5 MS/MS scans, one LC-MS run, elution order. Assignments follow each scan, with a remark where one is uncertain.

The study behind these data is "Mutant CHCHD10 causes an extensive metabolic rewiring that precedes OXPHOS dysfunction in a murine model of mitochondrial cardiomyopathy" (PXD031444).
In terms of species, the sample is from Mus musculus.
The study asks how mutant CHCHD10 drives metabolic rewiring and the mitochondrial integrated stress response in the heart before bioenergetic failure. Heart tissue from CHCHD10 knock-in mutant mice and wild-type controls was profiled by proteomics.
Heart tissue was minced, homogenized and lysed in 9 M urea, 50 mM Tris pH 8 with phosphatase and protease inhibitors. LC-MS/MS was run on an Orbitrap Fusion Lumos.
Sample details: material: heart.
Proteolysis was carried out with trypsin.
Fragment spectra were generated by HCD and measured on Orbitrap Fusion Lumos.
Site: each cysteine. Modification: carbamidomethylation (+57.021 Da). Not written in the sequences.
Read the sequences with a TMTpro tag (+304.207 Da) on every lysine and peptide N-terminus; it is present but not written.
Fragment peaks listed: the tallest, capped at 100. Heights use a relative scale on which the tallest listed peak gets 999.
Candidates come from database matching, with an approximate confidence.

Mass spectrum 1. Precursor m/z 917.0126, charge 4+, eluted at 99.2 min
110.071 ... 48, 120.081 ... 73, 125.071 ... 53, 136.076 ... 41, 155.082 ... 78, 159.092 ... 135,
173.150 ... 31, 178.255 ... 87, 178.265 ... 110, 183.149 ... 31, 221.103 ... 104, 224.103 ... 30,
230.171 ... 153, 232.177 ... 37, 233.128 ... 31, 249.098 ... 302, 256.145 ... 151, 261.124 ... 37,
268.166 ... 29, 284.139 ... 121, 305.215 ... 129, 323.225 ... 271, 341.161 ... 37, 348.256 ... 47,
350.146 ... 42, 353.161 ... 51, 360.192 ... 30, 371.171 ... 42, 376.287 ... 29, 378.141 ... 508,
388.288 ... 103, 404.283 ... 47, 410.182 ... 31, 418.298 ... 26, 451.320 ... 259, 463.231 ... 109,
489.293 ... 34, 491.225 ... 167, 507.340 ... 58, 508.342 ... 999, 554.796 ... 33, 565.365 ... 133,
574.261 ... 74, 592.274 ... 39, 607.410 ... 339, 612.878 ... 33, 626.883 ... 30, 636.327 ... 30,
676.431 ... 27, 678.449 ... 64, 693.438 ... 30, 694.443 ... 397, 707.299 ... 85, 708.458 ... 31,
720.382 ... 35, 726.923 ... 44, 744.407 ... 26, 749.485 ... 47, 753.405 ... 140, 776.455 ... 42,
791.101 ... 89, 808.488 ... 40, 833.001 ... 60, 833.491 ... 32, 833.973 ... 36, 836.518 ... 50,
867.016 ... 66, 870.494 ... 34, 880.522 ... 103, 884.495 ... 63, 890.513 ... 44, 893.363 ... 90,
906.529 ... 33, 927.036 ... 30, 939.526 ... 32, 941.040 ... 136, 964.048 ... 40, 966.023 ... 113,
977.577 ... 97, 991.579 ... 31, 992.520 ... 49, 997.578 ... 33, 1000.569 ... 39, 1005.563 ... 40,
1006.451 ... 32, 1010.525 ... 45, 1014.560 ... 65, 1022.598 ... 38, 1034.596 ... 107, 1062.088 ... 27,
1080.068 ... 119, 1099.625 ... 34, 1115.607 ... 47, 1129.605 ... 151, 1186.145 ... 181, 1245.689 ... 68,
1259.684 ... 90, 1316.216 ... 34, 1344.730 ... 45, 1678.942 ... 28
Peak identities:
y2: 508.342
y4: 694.443
y3: 607.410
y1: 451.320
b16++: 1186.145
PW-CO internal: 256.145
b15++: 1129.605
b15+++: 753.405
imm. W: 159.092
intact tag: 305.215
PW internal: 284.139
b14++: 1080.068
b12++: 966.023
y7: 1034.596
y5: 880.522
y6: 977.577
b17++: 1259.684
b16+++: 791.101
GP internal: 155.082
imm. F: 120.081
PWS-H2O internal: 353.161
imm. H: 110.071
b19++: 1344.730
PWS internal: 371.171
GPW internal: 341.161
b14+++: 720.382
y6++: 489.293
b18++: 1316.216
LGP internal: 268.166
y4-H2O: 676.431
What it could be:
- Q(-nh3)HEITDGEITSKPMVLFLGPWSVGK, probability 35%

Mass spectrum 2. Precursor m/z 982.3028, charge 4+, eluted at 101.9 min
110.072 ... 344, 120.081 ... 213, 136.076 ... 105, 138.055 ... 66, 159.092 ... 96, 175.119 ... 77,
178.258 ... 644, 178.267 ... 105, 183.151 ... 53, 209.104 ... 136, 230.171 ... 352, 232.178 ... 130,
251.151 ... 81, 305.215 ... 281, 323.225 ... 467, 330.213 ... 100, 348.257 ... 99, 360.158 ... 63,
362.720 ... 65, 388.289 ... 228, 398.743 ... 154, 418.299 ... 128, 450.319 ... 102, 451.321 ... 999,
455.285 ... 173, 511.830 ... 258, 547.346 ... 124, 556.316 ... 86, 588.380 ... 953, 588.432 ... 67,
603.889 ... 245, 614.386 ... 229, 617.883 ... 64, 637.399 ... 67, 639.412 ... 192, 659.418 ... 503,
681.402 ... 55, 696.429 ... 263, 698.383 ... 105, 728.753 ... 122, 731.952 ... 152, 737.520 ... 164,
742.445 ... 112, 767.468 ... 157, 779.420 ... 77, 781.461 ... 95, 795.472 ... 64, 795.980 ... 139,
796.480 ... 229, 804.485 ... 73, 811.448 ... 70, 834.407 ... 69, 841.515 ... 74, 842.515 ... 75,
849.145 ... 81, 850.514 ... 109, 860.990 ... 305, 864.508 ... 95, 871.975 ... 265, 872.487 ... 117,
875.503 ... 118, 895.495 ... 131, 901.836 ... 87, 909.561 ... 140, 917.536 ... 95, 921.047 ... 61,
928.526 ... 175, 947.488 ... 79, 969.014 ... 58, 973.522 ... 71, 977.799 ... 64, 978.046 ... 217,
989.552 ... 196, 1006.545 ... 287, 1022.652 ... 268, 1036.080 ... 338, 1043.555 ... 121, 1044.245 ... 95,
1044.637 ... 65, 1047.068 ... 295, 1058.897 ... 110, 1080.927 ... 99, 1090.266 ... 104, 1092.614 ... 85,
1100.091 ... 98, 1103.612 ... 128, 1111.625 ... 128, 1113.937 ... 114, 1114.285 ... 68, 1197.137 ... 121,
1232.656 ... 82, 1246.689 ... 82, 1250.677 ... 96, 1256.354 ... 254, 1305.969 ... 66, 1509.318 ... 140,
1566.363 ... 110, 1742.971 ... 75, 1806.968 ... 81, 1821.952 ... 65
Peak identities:
y1: 451.321
y2: 588.380
y3: 659.418
imm. H: 110.072
y14++: 860.990
b15++: 1047.068
b25+++: 1006.545
intact tag: 305.215
b4: 1022.652
b8++: 696.429
b4++: 511.830
b6++: 603.889
y4: 796.480
precursor-NH3++++: 978.046
b14++: 989.552
b7++: 639.412
y5++: 455.285
b1: 737.520
b10++: 767.468
y4++: 398.743
b9++: 731.952
y5: 909.561
b25++: 1509.318
b11++: 795.980
HA internal: 209.104
b16++: 1103.612
y7: 1111.625
b5++: 547.346
y17++: 1043.555
y20++: 1197.137
b15+++: 698.383
y3++: 330.213
y18++: 1100.091
b26+++: 1044.245
b12++: 864.508
y15++: 917.536
y7++: 556.316
y21++: 1232.656
HL internal: 251.151
y19+++: 779.420
precursor-H2O++++: 977.799
b13++: 921.047
What it could be:
- KVADALANAAGHLDDLPGALSALSDLHAHK, carrying a sodium ion in place of a proton (+21.982 Da) at an undetermined site, probability 90%

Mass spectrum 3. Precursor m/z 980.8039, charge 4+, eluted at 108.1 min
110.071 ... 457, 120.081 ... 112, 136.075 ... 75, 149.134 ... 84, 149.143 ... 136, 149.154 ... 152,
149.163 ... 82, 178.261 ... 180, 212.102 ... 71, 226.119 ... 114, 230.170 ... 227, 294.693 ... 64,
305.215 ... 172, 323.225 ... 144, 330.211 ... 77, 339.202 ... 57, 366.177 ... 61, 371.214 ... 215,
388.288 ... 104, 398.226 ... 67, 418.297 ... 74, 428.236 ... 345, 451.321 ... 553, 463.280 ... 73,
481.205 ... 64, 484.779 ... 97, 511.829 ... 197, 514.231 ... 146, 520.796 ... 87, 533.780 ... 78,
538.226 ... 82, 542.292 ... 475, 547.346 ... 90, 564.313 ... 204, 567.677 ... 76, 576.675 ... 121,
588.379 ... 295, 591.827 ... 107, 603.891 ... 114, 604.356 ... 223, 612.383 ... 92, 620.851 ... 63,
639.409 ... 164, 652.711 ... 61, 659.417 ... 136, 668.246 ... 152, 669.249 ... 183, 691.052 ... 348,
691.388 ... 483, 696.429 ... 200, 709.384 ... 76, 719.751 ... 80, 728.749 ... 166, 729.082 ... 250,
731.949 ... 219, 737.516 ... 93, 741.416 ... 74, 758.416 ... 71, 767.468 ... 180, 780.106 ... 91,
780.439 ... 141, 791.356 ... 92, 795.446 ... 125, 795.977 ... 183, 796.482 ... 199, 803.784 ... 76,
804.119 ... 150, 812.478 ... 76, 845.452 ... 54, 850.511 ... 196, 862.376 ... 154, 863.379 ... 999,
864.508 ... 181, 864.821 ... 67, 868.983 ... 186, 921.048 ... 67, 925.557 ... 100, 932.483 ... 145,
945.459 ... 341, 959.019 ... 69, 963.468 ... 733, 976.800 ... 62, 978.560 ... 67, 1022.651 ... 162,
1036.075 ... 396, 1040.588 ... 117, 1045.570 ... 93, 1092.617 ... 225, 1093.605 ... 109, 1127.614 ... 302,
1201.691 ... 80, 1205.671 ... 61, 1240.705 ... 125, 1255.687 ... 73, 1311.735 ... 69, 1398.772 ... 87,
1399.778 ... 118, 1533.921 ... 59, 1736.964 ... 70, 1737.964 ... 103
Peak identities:
y1: 451.321
b15+++ M+1: 691.388
imm. H: 110.071
b15++: 1036.075
b15+++: 691.052
y7: 1127.614
y2: 588.379
b16+++ M+1: 729.082
b16++: 1092.617
b9++: 731.949
y7++: 564.313
b8++: 696.429
b11++ M+1: 796.482
b4++: 511.829
y14++: 868.983
b11++: 795.977
b12++: 864.508
b10++: 767.468
intact tag: 305.215
b16+++: 728.749
b7++: 639.409
b4: 1022.651
b19+++ M+1: 804.119
b18+++ M+1: 780.439
y3: 659.417
y4-NH3: 795.446
y8: 1240.705
b12+++: 576.675
y10 M+1: 1399.778
y6: 1040.588
b6++: 603.891
PGA internal: 226.119
y14 M+1: 1737.964
y5: 925.557
b1: 737.516
b18+++: 780.106
b5++: 547.346
y10: 1398.772
y6++: 520.796
y3++: 330.211
y4: 812.478
b19+++: 803.784
y5++: 463.280
y14: 1736.964
y9: 1311.735
b13++: 921.048
b14++: 978.560
y4-NH3++: 398.226
HLDD internal: 481.205
y2++: 294.693
y8++: 620.851
b14+++: 652.711
HLD internal: 366.177
b10: 1533.921
LPGA internal: 339.202
What it could be:
- KVADALANAAGHLDDLPGALSALSDLH(ox)AHK, probability 70%

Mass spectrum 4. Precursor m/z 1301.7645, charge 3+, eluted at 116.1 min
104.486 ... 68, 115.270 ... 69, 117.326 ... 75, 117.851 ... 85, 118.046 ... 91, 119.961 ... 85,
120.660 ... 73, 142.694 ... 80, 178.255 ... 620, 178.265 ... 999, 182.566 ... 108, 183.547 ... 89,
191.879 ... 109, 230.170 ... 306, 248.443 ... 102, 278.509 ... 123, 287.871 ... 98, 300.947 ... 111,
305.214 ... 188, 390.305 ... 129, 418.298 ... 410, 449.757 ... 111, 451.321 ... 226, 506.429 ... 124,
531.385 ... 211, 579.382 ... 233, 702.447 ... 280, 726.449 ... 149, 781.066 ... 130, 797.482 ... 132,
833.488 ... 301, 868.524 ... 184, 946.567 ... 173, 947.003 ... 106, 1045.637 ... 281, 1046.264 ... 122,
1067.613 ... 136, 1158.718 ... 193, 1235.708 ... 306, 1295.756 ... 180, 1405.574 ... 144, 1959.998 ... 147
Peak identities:
b1: 418.298
y9: 1235.708
b5: 833.488
b7: 1045.637
b4: 702.447
y2: 579.382
y1: 451.321
b2: 531.385
b8: 1158.718
intact tag: 305.214
y5: 868.524
precursor-NH3+++: 1295.756
b6: 946.567
y3: 726.449
y7: 1067.613
y4: 797.482
a1: 390.305
What it could be:
- LLGNMIVIVLGHHLGKDFTPAAQAAFQK as its M+1 isotope, probability 99%
Formula: C162[13C]21H296N40[15N]6O44S

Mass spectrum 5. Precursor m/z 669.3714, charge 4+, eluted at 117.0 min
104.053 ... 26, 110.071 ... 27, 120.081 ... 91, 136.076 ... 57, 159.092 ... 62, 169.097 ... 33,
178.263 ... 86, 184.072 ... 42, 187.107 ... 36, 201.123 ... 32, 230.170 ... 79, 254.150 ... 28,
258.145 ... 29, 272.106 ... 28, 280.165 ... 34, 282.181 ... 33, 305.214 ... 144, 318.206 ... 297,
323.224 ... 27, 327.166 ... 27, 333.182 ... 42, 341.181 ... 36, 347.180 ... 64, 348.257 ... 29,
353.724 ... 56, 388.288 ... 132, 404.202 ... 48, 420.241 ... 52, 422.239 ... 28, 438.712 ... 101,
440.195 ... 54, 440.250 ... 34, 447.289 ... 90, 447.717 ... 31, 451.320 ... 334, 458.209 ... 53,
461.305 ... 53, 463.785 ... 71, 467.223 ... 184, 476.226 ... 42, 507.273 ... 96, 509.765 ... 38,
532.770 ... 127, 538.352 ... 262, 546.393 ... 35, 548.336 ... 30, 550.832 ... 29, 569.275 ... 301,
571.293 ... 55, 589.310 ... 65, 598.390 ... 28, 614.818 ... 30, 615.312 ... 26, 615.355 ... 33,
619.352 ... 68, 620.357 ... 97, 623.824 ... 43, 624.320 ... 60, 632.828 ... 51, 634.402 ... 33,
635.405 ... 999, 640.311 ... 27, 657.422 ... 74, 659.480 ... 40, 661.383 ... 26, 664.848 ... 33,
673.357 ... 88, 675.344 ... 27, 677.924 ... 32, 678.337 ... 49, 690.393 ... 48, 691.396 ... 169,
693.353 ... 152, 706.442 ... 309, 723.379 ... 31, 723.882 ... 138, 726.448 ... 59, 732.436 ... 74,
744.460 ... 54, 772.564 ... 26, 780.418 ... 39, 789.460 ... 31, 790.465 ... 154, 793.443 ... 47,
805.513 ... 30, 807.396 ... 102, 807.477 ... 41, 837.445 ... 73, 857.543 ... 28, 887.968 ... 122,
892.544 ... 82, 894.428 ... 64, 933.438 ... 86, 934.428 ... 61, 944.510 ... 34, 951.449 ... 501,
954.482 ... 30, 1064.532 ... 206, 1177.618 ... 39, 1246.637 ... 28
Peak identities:
y3: 635.405
b6: 951.449
y1: 451.320
y4: 706.442
y3++: 318.206
y2: 538.352
b7: 1064.532
b3: 693.353
intact tag: 305.214
b4: 807.396
b2: 507.273
b6-H2O: 933.438
y6: 892.544
b5: 894.428
imm. W: 159.092
b6-NH3: 934.428
y4++: 353.724
b1: 420.241
b8: 1177.618
SV internal: 187.107
AP internal: 169.097
IS internal: 201.123
y5: 805.513
SGI internal: 258.145
b9-H2O: 1246.637
b3-H2O: 675.344
imm. M: 104.053
What it could be:
- DSWNSGIISVM(ox)SALSVAPSK as its M+1 isotope, probability 99%
Formula: C105[13C]14H195N25[15N]4O37S